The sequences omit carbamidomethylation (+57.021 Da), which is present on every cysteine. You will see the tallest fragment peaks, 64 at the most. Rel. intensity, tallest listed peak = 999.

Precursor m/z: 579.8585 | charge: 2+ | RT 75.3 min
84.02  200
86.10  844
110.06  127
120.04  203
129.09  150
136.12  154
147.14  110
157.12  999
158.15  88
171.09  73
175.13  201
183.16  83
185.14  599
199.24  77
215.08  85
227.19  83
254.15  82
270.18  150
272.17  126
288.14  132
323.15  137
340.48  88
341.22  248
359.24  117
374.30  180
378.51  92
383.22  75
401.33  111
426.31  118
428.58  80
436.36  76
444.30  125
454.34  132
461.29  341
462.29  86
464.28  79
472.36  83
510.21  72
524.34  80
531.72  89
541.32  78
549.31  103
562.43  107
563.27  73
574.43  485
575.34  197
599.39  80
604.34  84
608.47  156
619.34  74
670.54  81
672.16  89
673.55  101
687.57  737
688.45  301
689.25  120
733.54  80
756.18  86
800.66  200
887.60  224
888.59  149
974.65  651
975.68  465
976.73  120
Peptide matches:
1. ALSSILLSNLK - 99%
Mods: none
Chemical formula: C52H95N13O16
Calculated monoisotopic mass: 1157.7020 Da
Mass error: +0.4 ppm
Explained intensity: 64%
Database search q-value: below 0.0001
Measured neutral mass: 1157.702 Da
Stretches of unproven order: A1-L2, N9-L10
Ions assigned: 86.10 is immonium L/I; 129.09 is y1-H2O+; 147.14 is y1+; 157.12 is a2+; 185.14 is b2+; 254.15 is b3-H2O+; 272.17 is b3+; 341.22 is b4-H2O+; 359.24 is b4+; 374.30 is y3+; 454.34 is b5-H2O+; 461.29 is y4+; 462.29 is y4+ M+1; 472.36 is b5+; 574.43 is y5+; 575.34 is y5+ M+1; 670.54 is a7+ or y6-NH3+; 687.57 is y6+; 688.45 is y6+ M+1; 800.66 is y7+; 887.60 is y8+; 888.59 is y8+ M+1; 974.65 is y9+; 975.68 is y9+ M+1

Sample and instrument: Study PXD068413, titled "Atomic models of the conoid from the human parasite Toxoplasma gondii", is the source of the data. Sample from Toxoplasma gondii. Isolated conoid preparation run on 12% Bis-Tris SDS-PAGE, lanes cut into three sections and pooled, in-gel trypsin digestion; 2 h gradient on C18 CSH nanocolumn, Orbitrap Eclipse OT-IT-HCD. Enzyme: trypsin. Which instrument? Orbitrap Eclipse. MS2 resolution: low (0.5 m/z tolerance).